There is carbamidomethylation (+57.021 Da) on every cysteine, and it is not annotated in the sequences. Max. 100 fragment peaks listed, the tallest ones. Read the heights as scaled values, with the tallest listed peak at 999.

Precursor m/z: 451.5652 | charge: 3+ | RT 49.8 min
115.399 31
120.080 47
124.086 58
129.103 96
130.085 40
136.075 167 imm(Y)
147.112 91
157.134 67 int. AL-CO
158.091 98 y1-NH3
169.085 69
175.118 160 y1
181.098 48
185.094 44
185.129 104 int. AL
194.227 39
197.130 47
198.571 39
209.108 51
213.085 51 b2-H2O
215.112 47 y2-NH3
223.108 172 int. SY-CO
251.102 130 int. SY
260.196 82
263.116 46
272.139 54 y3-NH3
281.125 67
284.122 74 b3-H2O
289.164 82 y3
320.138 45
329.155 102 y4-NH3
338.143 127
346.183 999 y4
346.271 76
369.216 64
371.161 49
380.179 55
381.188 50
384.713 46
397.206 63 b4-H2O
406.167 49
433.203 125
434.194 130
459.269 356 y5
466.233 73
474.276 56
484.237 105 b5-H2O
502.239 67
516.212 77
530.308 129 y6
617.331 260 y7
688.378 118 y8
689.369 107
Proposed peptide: ETALSYASAIGGGR
Estimated probability: 0.99
Chemical formula: C57H93N17O21 | Precursor error: +0.4 ppm | Share of listed intensity explained: 61% | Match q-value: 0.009 | Order taken from the database: E1-Y6

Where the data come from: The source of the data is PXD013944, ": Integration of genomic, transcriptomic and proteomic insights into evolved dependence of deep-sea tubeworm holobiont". The sample: organism: Paraescarpia echinospica with endosymbiont; material: trophosome; setting: deep-sea cold seep. Cleaved with trypsin. Analysis was carried out on LTQ Orbitrap.